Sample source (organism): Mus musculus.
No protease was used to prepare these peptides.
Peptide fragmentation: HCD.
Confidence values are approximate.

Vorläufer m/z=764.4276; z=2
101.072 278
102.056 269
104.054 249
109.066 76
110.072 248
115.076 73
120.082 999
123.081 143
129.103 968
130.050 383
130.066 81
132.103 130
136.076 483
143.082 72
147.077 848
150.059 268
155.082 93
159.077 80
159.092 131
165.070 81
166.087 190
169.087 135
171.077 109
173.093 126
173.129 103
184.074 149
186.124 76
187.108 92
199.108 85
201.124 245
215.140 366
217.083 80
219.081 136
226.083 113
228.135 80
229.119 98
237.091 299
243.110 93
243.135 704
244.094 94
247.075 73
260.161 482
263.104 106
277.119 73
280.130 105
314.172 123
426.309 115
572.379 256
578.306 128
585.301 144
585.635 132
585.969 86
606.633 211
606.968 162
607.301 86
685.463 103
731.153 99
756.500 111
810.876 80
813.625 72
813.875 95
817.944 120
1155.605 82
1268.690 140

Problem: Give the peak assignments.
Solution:
147.077: y1
260.161: y2
572.379: y5
685.463: y6
756.500: y7
243.135: b2
314.172: b3
1155.605: b11
578.306: b11²⁺
1268.690: b12
130.050: y1-NH3
215.140: a2
426.309: int(IKAL)
101.072: imm(Q)
102.056: imm(E)

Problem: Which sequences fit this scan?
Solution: LEATDNQAIKALLQ (prob. 0.99)

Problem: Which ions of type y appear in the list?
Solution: y1, y2, y5, y6 and y7.